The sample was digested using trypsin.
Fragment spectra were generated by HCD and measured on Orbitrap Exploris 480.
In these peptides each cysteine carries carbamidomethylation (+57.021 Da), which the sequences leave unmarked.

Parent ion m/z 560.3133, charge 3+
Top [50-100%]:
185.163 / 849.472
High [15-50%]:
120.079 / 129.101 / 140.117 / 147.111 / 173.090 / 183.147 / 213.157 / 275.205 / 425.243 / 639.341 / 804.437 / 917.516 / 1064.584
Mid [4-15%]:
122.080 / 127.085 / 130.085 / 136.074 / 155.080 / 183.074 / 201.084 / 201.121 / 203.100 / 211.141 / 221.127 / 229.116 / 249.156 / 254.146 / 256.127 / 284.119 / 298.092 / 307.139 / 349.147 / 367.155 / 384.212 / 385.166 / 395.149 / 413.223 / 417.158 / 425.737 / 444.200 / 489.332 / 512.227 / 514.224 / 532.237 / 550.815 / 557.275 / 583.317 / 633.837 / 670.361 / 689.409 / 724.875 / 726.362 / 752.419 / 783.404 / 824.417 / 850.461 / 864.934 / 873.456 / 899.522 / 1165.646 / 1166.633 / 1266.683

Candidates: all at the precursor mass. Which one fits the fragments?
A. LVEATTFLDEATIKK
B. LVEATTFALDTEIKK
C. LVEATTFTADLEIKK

A.

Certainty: almost certain
Identified fragments: immonium F (120.08), y(1)-H2O (129.10), y(1)-NH3 (130.09), y(1) (147.11), int(AT-H2O) (155.08), int(AT) (173.09), int(EA-H2O) (183.07), a(2) (185.16), int(EA) (201.08), int(VE-CO) (201.12), int(TT) (203.10), b(2) (213.16), int(VE) (229.12), y(2) (275.21), int(DEAT) (417.16), y(4) (489.33), y(10)(2+) (583.32), y(11)(2+) (633.84), y(6) (689.41), y(13)-H2O(2+) (724.88), y(14)(2+) (783.40), y(7) (804.44), y(8)-H2O (899.52), y(8) (917.52), y(9) (1064.58), y(10) (1165.65), y(11) (1266.68)